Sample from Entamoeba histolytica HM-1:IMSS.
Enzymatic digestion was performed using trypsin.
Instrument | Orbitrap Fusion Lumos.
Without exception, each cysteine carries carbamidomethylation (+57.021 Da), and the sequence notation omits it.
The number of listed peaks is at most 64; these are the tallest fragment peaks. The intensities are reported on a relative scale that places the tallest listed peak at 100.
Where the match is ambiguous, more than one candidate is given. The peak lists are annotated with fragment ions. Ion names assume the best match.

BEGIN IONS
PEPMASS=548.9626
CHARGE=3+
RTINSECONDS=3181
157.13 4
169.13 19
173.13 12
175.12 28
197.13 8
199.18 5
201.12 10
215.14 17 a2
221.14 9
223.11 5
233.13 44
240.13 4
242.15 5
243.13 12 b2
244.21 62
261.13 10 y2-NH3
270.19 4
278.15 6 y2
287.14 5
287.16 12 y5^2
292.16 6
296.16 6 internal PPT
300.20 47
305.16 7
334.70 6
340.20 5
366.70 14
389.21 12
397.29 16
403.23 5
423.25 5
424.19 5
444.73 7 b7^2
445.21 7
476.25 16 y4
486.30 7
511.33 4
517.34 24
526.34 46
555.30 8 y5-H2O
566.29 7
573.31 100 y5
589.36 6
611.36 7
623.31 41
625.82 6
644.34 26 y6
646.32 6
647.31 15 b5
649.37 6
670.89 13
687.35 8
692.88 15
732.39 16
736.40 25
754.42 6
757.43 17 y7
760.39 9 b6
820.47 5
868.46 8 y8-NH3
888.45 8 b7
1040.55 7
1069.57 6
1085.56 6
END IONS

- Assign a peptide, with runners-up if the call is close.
  LEKEM(+15.99)IQLAPPTMK (confidence 0.99)

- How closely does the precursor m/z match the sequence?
  Since the calculated m/z is 548.9615, the error works out to +2.0 ppm.